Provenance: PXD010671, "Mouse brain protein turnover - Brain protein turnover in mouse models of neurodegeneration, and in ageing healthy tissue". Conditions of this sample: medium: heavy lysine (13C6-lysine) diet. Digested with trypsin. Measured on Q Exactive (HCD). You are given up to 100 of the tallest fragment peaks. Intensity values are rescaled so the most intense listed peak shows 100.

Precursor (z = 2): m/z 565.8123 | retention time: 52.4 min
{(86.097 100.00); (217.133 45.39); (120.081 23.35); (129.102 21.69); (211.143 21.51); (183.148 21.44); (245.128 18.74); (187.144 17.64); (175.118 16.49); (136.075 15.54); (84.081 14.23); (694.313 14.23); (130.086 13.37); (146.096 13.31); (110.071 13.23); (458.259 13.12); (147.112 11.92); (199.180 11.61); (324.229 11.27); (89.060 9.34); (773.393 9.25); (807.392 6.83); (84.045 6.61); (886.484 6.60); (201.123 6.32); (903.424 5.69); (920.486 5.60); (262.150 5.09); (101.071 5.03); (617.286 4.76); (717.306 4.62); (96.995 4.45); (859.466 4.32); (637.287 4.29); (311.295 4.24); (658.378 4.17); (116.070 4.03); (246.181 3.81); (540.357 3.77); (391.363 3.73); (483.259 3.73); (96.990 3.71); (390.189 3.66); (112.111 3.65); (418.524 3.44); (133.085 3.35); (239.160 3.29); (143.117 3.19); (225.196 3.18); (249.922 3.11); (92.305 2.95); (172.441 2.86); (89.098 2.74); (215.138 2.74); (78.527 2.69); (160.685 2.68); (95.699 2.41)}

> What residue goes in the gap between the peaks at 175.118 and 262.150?
Spacing 87.032 -> serine (S), residue mass 87.032.

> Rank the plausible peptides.
#1 LPLLGPYDSR (99%)

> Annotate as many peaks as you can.
imm. L/I (86.097); b2 (211.143); a2 (183.148); y2-NH3 (245.128); y1 (175.118); imm. Y (136.075); y6 (694.313); b3 (324.229); y7 (807.392); y8 (920.486); y2 (262.150); y5 (637.287)

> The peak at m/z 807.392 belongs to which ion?
The identity of the m/z 807.392 peak is y7: the last 7 residues (LGPYDSR), charge 1+.

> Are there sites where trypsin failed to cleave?
No missed cleavages.